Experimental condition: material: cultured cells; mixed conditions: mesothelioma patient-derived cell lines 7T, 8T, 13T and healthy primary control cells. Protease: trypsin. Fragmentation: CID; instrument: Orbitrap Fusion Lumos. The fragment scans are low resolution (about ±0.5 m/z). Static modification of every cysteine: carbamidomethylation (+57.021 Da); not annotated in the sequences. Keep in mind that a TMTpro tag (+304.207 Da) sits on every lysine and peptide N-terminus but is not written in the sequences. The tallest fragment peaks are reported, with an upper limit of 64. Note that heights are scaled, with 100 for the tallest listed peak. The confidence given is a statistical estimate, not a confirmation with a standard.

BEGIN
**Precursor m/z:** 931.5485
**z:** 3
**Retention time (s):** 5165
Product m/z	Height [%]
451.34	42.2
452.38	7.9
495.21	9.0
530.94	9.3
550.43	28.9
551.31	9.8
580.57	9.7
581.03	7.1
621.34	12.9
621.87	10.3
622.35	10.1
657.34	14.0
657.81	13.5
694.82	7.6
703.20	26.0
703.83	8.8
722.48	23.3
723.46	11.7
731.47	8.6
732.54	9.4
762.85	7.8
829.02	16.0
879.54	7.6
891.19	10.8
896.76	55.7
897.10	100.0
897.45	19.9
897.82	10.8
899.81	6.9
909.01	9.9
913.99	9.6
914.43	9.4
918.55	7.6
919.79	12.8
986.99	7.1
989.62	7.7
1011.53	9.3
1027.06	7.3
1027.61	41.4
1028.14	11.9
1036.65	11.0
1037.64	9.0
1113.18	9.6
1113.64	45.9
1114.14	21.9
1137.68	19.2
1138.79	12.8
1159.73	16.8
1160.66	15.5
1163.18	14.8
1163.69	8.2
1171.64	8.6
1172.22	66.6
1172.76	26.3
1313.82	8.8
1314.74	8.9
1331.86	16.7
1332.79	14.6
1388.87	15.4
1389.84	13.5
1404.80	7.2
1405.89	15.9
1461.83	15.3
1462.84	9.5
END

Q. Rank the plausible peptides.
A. LSGTVGVAAVTAGPGLTNTVTAVK
Match confidence: secure, 99%
Next best: none in contention

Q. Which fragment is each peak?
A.
451.34,y1
452.38,y1 13C
550.43,y2
551.31,y2 13C
621.34,y3
694.82,b13^2
722.48,y4
723.46,y4 13C
731.47,y12^2
762.85,b15-H2O^2
918.55,b7
989.62,b8
1027.06,b20-H2O^2
1036.65,y7
1037.64,y7 13C
1113.18,b22-H2O^2
1137.68,y8
1138.79,y8 13C
1159.73,b10
1160.66,b10 13C
1171.64,b23^2
1313.82,b12-H2O
1314.74,b12-H2O 13C
1331.86,b12
1332.79,b12 13C
1388.87,b13
1389.84,b13 13C
1404.80,y11
1461.83,y12
1462.84,y12 13C

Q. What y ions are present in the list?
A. y1, y2, y3, y4, y7, y8, y11 and y12.

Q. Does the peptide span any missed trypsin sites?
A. None were missed.

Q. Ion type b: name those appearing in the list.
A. b7, b8, b10, b12, b13 and b23.